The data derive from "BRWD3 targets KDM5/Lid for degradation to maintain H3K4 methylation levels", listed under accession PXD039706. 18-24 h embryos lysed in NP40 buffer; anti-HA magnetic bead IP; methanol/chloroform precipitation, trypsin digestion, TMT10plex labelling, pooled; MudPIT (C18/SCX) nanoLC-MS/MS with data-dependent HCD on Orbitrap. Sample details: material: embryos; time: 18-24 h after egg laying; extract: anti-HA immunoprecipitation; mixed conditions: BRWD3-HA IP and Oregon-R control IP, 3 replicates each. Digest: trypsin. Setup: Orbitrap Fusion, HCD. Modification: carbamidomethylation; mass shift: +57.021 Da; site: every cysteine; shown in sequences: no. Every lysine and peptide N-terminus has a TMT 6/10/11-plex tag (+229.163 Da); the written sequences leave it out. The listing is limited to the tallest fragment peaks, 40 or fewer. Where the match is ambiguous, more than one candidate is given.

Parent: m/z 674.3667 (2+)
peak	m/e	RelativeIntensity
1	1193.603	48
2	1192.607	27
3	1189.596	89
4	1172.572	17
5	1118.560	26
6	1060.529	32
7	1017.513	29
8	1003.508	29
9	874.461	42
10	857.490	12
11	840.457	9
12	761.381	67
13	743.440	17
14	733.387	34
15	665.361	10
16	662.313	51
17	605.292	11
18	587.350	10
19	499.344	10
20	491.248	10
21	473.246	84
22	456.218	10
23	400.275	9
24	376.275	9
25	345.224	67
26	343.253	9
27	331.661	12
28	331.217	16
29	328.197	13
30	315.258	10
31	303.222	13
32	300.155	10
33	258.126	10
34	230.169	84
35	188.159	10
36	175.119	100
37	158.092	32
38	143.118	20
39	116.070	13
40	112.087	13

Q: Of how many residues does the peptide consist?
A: Number of residues: 10.

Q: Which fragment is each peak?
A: 175.119 y1 +R | 345.224 y3 +GI | 587.350 y5 +LE | 743.440 y7 +GV | 857.490 y8 +N | 1017.513 y9 +C | 331.217 b1 +T | 491.248 b2 +C | 605.292 b3 +N | 662.313 b4 +G | 761.381 b5 +V | 874.461 b6 +L | 1003.508 b7 +E | 1060.529 b8 +G | 158.092 y1-NH3 | 328.197 y3-NH3 | 840.457 y8-NH3 | 303.222 a1 | 733.387 a5 | 665.361 prec-H2O++ | 300.155 int. LEG | 112.087 imm(R-NH3) | 230.169 intact tag

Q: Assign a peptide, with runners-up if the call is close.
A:
1) TCNGVLEGIR [confident]

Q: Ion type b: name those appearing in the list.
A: b1, b2, b3, b4, b5, b6, b7 and b8.

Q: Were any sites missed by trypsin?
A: No site was missed.

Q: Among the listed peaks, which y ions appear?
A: y1, y3, y5, y7, y8 and y9.

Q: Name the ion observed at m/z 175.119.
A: m/z 175.119 represents y1, namely the last residue (R), charge 1+.